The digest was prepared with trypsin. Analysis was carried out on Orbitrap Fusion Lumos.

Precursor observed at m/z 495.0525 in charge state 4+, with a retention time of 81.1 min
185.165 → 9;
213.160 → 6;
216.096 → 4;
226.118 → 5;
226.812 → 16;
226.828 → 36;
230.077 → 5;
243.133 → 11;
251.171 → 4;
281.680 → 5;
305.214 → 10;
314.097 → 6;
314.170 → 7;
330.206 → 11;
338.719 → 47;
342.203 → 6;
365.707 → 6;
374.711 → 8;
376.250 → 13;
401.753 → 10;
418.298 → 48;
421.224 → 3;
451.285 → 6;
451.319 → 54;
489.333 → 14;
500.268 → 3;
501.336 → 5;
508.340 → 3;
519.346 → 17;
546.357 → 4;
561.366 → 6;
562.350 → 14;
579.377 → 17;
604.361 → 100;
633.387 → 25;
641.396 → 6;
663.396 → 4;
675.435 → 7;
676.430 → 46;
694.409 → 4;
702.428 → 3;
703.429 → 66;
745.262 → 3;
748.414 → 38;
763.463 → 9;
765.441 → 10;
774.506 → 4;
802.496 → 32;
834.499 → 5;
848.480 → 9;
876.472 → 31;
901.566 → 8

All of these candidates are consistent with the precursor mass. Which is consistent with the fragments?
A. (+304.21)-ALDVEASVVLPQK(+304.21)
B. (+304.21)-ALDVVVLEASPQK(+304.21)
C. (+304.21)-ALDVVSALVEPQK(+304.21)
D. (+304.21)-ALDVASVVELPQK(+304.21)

Best fit: B

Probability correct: 99%
Peak assignments: 451.319 y1+, 579.377 y2+, 676.430 y3+, 338.719 y3++, 763.463 y4+, 834.499 y5+, 376.250 b1+, 489.333 b2+, 604.361 b3+, 703.429 b4+, 802.496 b5+, 901.566 b6+, 561.366 y2-H2O+, 562.350 y2-NH3+, 281.680 y2-NH3++, 330.206 y3-NH3++, 675.435 a4+, 774.506 a5+, 185.165 internal VL-CO, 213.160 internal VL, 226.118 internal PQ, 243.133 internal LE, 314.170 internal DVV, 342.203 internal VLE, 305.214 intact tag